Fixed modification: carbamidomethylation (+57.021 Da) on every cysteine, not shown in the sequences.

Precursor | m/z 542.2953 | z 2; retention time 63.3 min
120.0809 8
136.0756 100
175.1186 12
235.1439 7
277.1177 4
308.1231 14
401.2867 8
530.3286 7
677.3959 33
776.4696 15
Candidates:
  SGYVFELLR (almost certain, 99%)
Chemical formula: C51H78N12O14 | Precursor mass error: +0.0 ppm | Intensity explained: 97% | Backbone bonds with an ion: 5 of 8 | From protein: Histidine-rich glycoprotein (Hrg, Q9ESB3) | Location: 44-52 | Neutral mass: 1082.576 Da | Order taken from the database: S1-Y3
Peak identities:
mz,ion
136.0756,immonium Y
677.3959,y5
776.4696,y6
308.1231,b3
175.1186,y1
401.2867,y3
120.0809,immonium F
530.3286,y4
277.1177,FE internal

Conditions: Species of origin: Mus musculus. Experimental condition: strain: CD1; material: plasma; extract: heparin-bound fraction; health: normal pancreas. Digestion protease: trypsin. The peptides were measured on Q Exactive.